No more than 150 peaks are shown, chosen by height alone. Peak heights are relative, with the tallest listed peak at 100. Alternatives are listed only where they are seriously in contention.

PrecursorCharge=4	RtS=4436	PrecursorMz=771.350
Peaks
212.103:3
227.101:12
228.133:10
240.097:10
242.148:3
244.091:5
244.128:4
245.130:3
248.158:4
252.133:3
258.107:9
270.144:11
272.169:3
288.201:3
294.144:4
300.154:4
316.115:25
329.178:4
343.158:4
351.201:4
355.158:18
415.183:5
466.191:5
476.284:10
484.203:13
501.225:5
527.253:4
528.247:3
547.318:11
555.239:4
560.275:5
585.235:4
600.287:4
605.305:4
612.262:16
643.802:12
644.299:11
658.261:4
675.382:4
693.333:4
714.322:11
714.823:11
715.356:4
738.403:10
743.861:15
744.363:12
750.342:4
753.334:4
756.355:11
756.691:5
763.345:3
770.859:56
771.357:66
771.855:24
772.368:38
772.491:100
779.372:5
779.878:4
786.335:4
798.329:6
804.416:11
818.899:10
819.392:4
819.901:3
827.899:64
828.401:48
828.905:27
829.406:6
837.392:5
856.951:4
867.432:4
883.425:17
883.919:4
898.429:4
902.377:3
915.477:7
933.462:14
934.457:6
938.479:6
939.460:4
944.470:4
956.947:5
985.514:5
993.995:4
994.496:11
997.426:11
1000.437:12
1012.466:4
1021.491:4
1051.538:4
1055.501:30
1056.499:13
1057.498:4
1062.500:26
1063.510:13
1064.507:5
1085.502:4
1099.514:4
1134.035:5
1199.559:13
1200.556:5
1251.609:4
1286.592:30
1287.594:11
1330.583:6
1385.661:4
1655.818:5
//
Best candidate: GEEVDQSAPEQEQ[+0.9840]PATVSHEEEQASTIR
P(correct): 0.85
Not ruled out: GEEVDQSAPEQ[+0.9840]EQPATVSHEEEQASTIR (prob. 0.10)
Mods: deamidation on Q13; Chemical formula: C125H196N36O55; Share of listed intensity explained: 49%; Bonds covered: 19 of 27
Ions assigned (best match):
  227.101 PE internal
  240.097 EQ-H2O internal
  244.091 DQ internal
  252.133 PAT-H2O internal
  258.107 EQ internal
  270.144 PAT internal
  288.201 y2+
  316.115 b3+
  343.158 VDQ internal
  355.158 PEQ internal
  415.183 b4+
  476.284 y4+
  484.203 PEQE internal
  547.318 y5+
  600.287 y10++
  643.802 y11++
  644.299 y11++ 13C
  658.261 b6+
  675.382 y6+
  693.333 y12++
  743.861 y13++
  744.363 y13++ 13C
  756.355 y20+++
  756.691 y20+++ 13C
  779.372 y14++
  779.878 y14++ 13C
  798.329 b8-H2O+
  804.416 y7+
  818.899 y15-H2O++
  827.899 y15++
  828.401 y15++ 13C
  828.905 y15++ 13C2
  829.406 y15++ 13C3
  883.425 y16-H2O++
  883.919 y16-H2O++ 13C
  933.462 y8+
  934.457 y8+ 13C
  956.947 y17++
  1012.466 y18-NH3++
  1062.500 y9+
  1063.510 y9+ 13C
  1064.507 y9+ 13C2
  1085.502 y19++
  1134.035 y20++
  1199.559 y10+
  1200.556 y10+ 13C
  1286.592 y11+
  1287.594 y11+ 13C
  1385.661 y12+

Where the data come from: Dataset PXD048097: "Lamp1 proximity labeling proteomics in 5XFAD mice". Sample origin: Mus musculus. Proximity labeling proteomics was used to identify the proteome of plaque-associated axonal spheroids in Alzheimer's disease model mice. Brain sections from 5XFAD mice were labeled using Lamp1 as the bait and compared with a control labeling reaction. Recorded for this sample: treatment: proximity labeling with Lamp1 bait. Enzyme: trypsin. Data were collected with HCD fragmentation on Q Exactive.